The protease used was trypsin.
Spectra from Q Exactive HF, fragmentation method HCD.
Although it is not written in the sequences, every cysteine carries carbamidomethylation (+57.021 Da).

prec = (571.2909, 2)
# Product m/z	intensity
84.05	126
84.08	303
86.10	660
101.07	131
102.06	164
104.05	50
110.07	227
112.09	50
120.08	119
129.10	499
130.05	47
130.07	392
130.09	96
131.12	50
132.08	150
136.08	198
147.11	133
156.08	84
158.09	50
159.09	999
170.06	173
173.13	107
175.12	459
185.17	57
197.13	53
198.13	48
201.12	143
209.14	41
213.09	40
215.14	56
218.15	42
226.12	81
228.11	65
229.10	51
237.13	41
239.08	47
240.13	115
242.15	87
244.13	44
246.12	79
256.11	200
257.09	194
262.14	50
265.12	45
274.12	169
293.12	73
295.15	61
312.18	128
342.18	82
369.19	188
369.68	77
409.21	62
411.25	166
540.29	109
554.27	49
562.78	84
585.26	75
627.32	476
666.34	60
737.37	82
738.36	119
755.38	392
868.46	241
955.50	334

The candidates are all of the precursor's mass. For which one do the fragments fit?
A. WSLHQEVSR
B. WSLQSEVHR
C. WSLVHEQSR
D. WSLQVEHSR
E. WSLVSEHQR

The peptide is WSLQSEVHR (B).

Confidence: almost certain
Fragment annotation: 84.05 (Imm-E-H2O), 86.10 (Imm-L/I), 101.07 (Imm-Q), 102.06 (Imm-E), 110.07 (Imm-H), 112.09 (Imm-R-NH3), 158.09 (y1-NH3), 159.09 (Imm-W), 173.13 (int(SL-CO)), 175.12 (y1), 201.12 (int(SL)), 209.14 (int(VH-CO)), 237.13 (int(VH)), 242.15 (int(LQ)), 246.12 (a2), 256.11 (b2-H2O), 274.12 (b2), 295.15 (y2-NH3), 312.18 (y2), 369.19 (b3-H2O), 369.68 (y6-NH3^2+), 411.25 (y3), 540.29 (y4), 562.78 (precursor-NH3^2+), 627.32 (y5), 737.37 (y6-H2O), 738.36 (y6-NH3), 755.38 (y6), 868.46 (y7), 955.50 (y8)